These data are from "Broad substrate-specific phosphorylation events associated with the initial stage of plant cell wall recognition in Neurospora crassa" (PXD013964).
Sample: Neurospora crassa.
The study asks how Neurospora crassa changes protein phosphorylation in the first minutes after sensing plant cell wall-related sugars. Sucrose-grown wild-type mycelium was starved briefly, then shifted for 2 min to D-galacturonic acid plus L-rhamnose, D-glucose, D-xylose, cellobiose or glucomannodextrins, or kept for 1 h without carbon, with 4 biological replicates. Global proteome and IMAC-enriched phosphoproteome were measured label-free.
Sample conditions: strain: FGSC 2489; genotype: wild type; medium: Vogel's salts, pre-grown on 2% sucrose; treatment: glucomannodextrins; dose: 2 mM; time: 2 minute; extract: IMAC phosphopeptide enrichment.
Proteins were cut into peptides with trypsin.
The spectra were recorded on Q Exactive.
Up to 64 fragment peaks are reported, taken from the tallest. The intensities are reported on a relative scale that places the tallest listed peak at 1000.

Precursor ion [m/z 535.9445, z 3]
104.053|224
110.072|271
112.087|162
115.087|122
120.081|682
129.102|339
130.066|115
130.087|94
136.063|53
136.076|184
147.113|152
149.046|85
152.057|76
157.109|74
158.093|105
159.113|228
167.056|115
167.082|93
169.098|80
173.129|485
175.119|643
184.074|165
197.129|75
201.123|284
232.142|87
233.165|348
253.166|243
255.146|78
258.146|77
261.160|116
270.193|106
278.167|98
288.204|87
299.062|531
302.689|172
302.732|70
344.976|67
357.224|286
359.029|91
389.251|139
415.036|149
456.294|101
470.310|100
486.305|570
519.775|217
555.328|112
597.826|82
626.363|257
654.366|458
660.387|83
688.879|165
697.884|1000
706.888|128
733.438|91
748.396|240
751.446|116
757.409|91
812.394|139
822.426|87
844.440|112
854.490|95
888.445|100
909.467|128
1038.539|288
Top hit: LSLRPPSMAS(+79.97)PTIR, probability 0.99
PTMs: phosphorylation on S10 | Elemental formula: C66H117N20O22PS | Calculated mass: 1604.8110 Da | Cleavages seen: 7 of 13 | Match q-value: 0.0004 | Protein: Chromatin-remodeling ATPase INO80 (crf2-1, Q872I5) | Species: Neurospora crassa
Peaks accounted for: y1 = 175.119 | y2 = 288.204 | y3 = 389.251 | y4 = 486.305 | b2 = 201.123 | b4 = 470.310 | b7 = 751.446 | y1-H2O = 157.109 | y1-NH3 = 158.093 | y2-H2O = 270.193 | y5-H3PO4 = 555.328 | y5-H3PO4^2 = 278.167 | y6-H3PO4 = 626.363 | y7-H3PO4 = 757.409 | y8-H3PO4 = 844.440 | y10-H3PO4 = 1038.539 | y10-H3PO4^2 = 519.775 | y11-H3PO4^2 = 597.826 | y12-H3PO4^2 = 654.366 | y13-H3PO4^2 = 697.884 | b7-H2O = 733.438 | a2 = 173.129 | int(SLR) = 357.224 | imm(M) = 104.053 | imm(R-NH3) = 112.087